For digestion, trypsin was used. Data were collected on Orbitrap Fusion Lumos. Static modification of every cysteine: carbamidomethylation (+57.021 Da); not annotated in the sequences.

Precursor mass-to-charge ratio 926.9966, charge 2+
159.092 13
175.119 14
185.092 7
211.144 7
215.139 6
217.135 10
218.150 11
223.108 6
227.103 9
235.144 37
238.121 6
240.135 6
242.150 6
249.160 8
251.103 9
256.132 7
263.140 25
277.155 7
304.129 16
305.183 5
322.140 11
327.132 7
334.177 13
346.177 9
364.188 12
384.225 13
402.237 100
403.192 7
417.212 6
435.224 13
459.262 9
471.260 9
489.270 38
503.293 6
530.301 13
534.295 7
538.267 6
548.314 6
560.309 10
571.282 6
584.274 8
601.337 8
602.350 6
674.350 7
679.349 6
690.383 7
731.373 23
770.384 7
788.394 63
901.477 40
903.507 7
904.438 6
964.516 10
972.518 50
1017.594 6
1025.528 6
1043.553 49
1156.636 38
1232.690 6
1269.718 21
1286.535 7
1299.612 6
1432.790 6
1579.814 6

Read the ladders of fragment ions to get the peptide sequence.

Precursor: m/z 926.9966; charge: 2+; neutral mass: 1851.979 Da.

Here is the y series, read from the C-terminus and starting from water plus a proton (19.018):
y2 218.150: +199.132 = possibly A + K
y3 305.183: +87.033 = S
y4 402.237: +97.054 = P
y5 489.270: +87.033 = S
y6 560.309: +71.039 = A
y7 674.350: +114.041 = N
y8 731.373: +57.023 = G
y9 788.394: +57.021 = G
y10 901.477: +113.083 = L/I
y11 972.518: +71.041 = A
y12 1043.553: +71.035 = A
y13 1156.636: +113.083 = L/I
y14 1269.718: +113.082 = L/I
y15 1432.790: +163.072 = Y
Gap between the last y ion and the whole peptide (MH+): 420.20 = residues not identified by this step

With a proton (1.007) as the starting point, the b ladder from the N-terminus reads:
b2 263.140: +262.133 = possibly V + Y
b3 334.177: +71.037 = A
b5 584.274: +250.097 = possibly S + Y

Joining the ladders at b 334.177 and y 1432.790: 87.03 = S

So far the sequence reads <gap 262.133>ASYLLAALGGNASPS<gap 199.132>, with masses in place of the unread parts. L stands for leucine or isoleucine, which have the same mass.

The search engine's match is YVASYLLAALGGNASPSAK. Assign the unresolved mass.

YV accounts for the 262.133 gap (calc. 262.132).
AK accounts for the 199.132 gap (calc. 199.132).
Peptide mass: 1851.973 Da (calculated).

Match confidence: 0.99
Ions assigned:
y4: 402.24
y9: 788.39
y11: 972.52
y12: 1043.55
y10: 901.48
y5: 489.27
y13: 1156.64
a2: 235.14
b2: 263.14
y8: 731.37
y14: 1269.72
ASY-H2O internal: 304.13
ASYL internal: 435.22
b3: 334.18
y4-H2O: 384.23
SYL internal: 364.19
ASY internal: 322.14
y2: 218.15
y6: 560.31
SY internal: 251.10
y5-H2O: 471.26
SYL-H2O internal: 346.18
YL-CO internal: 249.16
b5: 584.27
YL internal: 277.16
y7: 674.35
SP internal: 185.09
ASP internal: 256.13
y9-H2O: 770.38
b6-H2O: 679.35
SY-CO internal: 223.11
ALG internal: 242.15
ASP-H2O internal: 238.12
y15: 1432.79
y3: 305.18